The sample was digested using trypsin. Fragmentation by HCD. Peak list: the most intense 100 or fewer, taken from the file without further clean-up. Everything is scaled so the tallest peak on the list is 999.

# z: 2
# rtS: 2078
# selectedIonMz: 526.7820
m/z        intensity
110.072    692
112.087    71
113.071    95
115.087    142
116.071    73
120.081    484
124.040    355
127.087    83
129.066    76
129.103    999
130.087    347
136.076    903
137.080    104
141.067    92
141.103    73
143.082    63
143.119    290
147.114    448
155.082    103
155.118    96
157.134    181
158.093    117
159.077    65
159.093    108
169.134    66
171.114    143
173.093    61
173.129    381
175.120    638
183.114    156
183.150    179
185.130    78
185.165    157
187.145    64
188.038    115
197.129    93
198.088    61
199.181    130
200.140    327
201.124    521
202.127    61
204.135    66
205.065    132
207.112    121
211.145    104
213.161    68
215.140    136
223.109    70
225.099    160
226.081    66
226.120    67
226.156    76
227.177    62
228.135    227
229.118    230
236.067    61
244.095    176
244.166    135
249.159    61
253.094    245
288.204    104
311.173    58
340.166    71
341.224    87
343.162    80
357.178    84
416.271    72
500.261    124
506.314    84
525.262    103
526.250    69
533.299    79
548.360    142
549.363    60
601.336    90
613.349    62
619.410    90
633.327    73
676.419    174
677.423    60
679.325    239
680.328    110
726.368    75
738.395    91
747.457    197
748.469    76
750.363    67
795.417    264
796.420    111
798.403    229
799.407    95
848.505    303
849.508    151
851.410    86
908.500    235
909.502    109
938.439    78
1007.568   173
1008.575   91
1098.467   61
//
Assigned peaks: y(1) (175.120); y(2) (288.204); y(4) (548.360); y(5) (676.419); y(6) (747.457); y(7) (848.505); b(2) (205.065); y(1)-NH3 (158.093); b(2)-CH4SO (141.067); R-NH3 immonium (112.087); F immonium (120.081); y(4) iso1 (549.363); y(5) iso1 (677.423); y(7) iso1 (849.508)
Peptide: GM[+15.9949]TAQFLLR
P(correct): 0.90
Modified residues: oxidation on M2
Precursor mass error: +0.9 ppm
Bonds covered: 6 of 8
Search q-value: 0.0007
Observed mass: 1051.549 Da